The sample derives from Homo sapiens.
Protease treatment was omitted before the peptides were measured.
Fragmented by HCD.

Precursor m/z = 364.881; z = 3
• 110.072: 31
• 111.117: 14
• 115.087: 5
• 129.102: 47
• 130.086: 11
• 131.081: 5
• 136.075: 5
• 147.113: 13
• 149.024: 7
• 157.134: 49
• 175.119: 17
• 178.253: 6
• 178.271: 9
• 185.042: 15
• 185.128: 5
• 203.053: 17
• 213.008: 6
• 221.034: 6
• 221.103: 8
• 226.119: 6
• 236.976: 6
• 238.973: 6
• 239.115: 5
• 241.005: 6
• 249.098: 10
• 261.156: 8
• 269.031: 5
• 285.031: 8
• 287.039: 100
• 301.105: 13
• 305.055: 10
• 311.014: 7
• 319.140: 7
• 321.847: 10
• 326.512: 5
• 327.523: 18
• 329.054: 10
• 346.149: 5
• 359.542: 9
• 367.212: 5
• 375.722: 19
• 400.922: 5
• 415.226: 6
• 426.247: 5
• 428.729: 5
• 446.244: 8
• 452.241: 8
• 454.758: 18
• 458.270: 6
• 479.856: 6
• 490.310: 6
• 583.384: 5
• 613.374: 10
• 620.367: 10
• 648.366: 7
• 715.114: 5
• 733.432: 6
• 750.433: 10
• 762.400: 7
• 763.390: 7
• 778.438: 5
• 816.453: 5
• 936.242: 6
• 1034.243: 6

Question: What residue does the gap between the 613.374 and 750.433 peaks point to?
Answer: Between the peaks lies a gap of 137.059, matching histidine (H), for which the residue mass is 137.059.

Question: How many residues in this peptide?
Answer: Residues: 10.

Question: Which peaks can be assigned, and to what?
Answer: y1 = 147.113; y2 = 261.156; y2++ = 131.081; y5 = 613.374; y6 = 750.433; y6++ = 375.722; y7++ = 426.247; y8++ = 454.758; b2 = 185.128; b7++ = 367.212; y1-H2O = 129.102; y1-NH3 = 130.086; y8-NH3++ = 446.244; a2 = 157.134; Imm-H = 110.072

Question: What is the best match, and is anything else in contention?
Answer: ALGTHRPVNK
Reliability: 99%
Competing matches: none in contention

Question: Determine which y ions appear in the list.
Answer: y1, y2, y5, y6, y7 and y8.

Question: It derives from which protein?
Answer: RAS protein activator like-3 (RASAL3, Q86YV0), residues 881 to 890.

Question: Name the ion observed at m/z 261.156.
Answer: Ion: y2. m/z: 261.156. Corresponds to the last 2 residues (NK), charge 1+.